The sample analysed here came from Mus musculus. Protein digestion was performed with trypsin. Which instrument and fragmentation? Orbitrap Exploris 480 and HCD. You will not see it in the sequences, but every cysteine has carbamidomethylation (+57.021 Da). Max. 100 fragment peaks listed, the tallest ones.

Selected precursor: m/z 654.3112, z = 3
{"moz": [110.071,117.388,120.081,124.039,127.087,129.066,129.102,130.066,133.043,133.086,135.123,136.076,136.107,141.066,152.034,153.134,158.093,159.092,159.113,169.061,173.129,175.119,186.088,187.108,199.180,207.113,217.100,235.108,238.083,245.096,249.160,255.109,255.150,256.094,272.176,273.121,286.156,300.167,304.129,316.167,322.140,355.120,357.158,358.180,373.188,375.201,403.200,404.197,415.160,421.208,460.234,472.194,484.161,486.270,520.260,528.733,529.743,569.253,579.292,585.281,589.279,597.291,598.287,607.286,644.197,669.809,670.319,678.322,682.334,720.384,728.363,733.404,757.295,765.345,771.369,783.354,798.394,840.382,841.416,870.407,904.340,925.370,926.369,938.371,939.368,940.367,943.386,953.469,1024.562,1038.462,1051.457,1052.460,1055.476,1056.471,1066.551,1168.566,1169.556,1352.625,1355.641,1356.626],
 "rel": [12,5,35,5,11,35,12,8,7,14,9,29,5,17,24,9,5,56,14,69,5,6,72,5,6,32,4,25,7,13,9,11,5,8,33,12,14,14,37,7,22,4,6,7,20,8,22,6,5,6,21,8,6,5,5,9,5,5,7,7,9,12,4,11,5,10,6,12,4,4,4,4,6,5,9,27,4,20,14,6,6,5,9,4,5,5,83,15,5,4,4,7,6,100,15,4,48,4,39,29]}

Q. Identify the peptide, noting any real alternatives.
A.
#1 GQSFSVWIICEGHCFK[Label:13C(6)], 0.99

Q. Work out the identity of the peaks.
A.
- 110.071: imm(H)
- 120.081: imm(F)
- 133.043: imm(C(cam))
- 135.123: y1-H2O
- 136.107: y1-NH3
- 153.134: y1
- 158.093: a2
- 159.092: imm(W)
- 159.113: SV-CO internal
- 169.061: b2-NH3
- 186.088: b2
- 187.108: SV internal
- 207.113: SF-CO internal
- 235.108: SF internal
- 255.109: b3-H2O
- 256.094: b3-NH3
- 273.121: b3
- 286.156: VW internal
- 304.129: SFS-H2O internal
- 322.140: SFS internal
- 355.120: GHC internal
- 373.188: SVW internal
- 421.208: SFSV internal
- 460.234: y3
- 472.194: y7^2+
- 484.161: CEGH internal
- 486.270: SVWI internal
- 520.260: FSVW internal
- 528.733: y8^2+
- 585.281: y9^2+
- 597.291: y4
- 669.809: y10-NH3^2+
- 678.322: y10^2+
- 765.345: y6-H2O
- 771.369: y12^2+
- 783.354: y6
- 925.370: y7-H2O
- 926.369: y7-NH3
- 943.386: y7
- 1038.462: y8-H2O
- 1056.471: y8
- 1169.556: y9
- 1355.641: y10

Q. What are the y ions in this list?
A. y1, y3, y4, y6, y7, y8, y9, y10 and y12.

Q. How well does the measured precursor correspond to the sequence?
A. Against the calculated m/z of 654.3095, the error is +2.6 ppm.

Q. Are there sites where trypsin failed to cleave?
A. The peptide contains none.